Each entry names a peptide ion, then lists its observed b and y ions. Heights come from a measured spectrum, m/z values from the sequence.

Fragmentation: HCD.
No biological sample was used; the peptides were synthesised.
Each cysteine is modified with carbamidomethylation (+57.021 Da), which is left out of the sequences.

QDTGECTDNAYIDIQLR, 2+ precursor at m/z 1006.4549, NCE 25
644.373: 100% <y5>
920.520: 72% <y7>
416.262: 63% <y3>
757.457: 62% <y6>
529.346: 36% <y4>
991.557: 32% <y8>
884.912: 28% <y15²⁺>
1105.600: 26% <y9>
288.203: 24% <y2>
1220.627: 24% <y10>
1321.675: 24% <y11>
1481.705: 22% <y12>
531.205: 21% <b5>
175.119: 14% <y1>
741.356: 11% <y12²⁺>
907.310: 11% <b8>
1092.390: 11% <b10>
345.140: 10% <b3>
1255.453: 10% <b11>
1368.537: 10% <b12>
691.235: 9% <b6>
244.093: 8% <b2>
834.388: 7% <y14²⁺>
792.283: 6% <b7>
1667.769: 6% <y14>
1021.353: 5% <b9>
402.162: 3% <b4>
1596.648: 3% <b14>

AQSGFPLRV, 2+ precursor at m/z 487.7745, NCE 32
775.446: 100% <y7>
484.324: 35% <y4>
200.103: 26% <b2>
688.414: 23% <y6>
631.393: 6% <y5>
118.086: 3% <y1>
287.135: 3% <b3>
242.666: 2% <y4²⁺>
274.187: 2% <y2>
387.271: 2% <y3>

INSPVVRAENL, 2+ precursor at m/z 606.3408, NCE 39
897.515: 100% <y8>
984.547: 65% <y9>
228.134: 61% <b2>
701.394: 39% <y6>
800.462: 34% <y7>
1098.590: 27% <y10>
602.326: 20% <y5>
315.166: 15% <b3>
449.261: 9% <y8²⁺>
132.102: 8% <y1>
966.537: 7% <b9>
246.145: 6% <y2>
483.772: 3% <b9²⁺>
1080.580: 3% <b10>
540.793: 2% <b10²⁺>
446.225: 1% <y4>
610.356: 1% <b6>